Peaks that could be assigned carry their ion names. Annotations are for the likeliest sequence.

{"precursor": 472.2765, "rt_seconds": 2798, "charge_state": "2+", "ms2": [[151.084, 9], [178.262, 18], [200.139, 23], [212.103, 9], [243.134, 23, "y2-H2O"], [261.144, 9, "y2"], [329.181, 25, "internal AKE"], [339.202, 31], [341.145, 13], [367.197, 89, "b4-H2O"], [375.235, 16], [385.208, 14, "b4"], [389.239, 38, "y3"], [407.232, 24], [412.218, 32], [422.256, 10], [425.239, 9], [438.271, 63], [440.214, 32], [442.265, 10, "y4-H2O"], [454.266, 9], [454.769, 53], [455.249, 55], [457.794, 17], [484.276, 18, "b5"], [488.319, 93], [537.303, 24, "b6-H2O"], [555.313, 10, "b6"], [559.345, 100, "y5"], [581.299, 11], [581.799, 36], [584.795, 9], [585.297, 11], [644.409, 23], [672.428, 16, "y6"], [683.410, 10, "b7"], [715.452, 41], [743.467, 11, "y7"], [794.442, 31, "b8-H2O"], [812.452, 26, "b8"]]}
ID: EAALVAKEL [very high, 99%]
PTMs: none; Elemental formula: C42H74N10O14; Share of listed intensity explained: 41%; Bonds covered: 7 of 8; Source protein: CAP-Gly domain-containing linker protein 3 (CLIP3, Q96DZ5); Order not shown by the fragments: E1-A2

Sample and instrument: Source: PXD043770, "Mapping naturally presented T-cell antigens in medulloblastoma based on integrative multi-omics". Sample species: Homo sapiens. The sample: material: brain tumor tissue; clinical group: medulloblastoma; extract: HLA class I immunoprecipitation (W6/32). Prep note: protease digestion skipped. Mass spectrometer Orbitrap Fusion Lumos, fragmentation CID.